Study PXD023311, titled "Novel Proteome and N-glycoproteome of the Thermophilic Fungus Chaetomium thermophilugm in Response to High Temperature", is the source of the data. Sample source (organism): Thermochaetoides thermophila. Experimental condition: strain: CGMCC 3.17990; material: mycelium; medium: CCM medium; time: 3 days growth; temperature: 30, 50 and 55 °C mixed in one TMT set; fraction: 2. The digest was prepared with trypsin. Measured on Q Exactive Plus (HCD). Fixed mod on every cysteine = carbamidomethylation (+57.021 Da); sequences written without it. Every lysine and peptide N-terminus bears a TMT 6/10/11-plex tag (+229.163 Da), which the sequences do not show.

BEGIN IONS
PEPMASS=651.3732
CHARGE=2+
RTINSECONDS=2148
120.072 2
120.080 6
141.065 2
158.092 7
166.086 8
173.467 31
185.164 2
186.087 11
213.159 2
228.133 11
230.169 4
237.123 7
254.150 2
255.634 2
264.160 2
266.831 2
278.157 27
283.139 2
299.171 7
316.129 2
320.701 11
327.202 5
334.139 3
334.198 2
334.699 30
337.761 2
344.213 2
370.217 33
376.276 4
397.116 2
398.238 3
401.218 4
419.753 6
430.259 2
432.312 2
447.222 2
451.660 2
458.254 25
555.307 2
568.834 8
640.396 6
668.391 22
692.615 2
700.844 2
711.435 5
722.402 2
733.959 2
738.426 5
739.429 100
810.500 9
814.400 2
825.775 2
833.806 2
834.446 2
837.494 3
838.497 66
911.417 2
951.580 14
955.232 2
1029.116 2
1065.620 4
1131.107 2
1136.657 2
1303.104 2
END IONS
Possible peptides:
1. NNPLAVLNAF (99%)
Modifications: only the fixed ones
Theoretical neutral mass: 1300.7342 Da
Precursor error: -1.8 ppm
Explained intensity: 62%
Bond coverage: 9 of 9
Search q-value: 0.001
Observed mass: 1300.732 Da
Cleavage: one end was not made by the enzyme
Peak assignments:
120.080  immonium F
158.092  NA-CO internal
166.086  y1+
185.164  VL-CO internal
186.087  NA internal
213.159  VL internal
228.133  LN internal
230.169  whole tag
237.123  y2+
299.171  LNA internal
327.202  VLN internal
334.139  y3-NH3+
344.213  b1+
398.238  AVLN internal
430.259  a2+
447.222  y4-NH3+
458.254  b2+
555.307  b3+
640.396  a4+
668.391  b4+
711.435  a5+
722.402  b5-NH3+
739.429  b5+
810.500  a6+
838.497  b6+
951.580  b7+
1065.620  b8+
1136.657  b9+